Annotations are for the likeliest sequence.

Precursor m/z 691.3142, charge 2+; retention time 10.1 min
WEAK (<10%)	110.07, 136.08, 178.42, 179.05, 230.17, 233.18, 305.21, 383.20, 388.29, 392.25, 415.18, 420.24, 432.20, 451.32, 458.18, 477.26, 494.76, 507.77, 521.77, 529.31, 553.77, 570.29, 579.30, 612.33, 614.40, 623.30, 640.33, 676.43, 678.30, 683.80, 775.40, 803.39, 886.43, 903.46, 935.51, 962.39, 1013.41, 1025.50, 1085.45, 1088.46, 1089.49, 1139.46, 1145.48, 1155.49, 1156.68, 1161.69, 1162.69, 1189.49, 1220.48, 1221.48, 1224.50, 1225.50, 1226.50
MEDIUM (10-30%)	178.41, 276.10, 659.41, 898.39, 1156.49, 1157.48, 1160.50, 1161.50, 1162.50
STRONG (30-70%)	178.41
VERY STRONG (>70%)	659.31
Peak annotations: 179.05 y1 +C[+57.0215], 276.10 y2 +P, 432.20 y3 +R, 962.39 y7, 420.24 b1 +[+304.2071]-D, 477.26 b2 +G, 640.33 b3 +Y, 803.39 b4 +Y, 553.77 b6^2+ +M[+15.9949]R, 415.18 y3-NH3, 678.30 y5-CH4SO, 898.39 y7-CH4SO, 886.43 b5-CH4SO, 1089.49 b6-NH3, 392.25 a1, 612.33 a3, 775.40 a4, 659.31 parent-CH4SO^2+, 136.08 Imm-Y, 305.21 whole tag
Peptide: [+304.2071]-DGYYM[+15.9949]RPC[+57.0215] [0.90]
Modifications: a TMTpro tag on the N-terminus, oxidation on M5 and carbamidomethylation on C8
Chemical formula: C53[13C]7H89N13[15N]2O18S2
Species: Homo sapiens
Measured neutral mass: 1380.614 Da
Specificity: one end was not made by the enzyme
Order taken from the database: none

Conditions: The sample material stems from Homo sapiens. Digestion of the proteins employed trypsin. Which instrument and fragmentation? Orbitrap Fusion Lumos and HCD.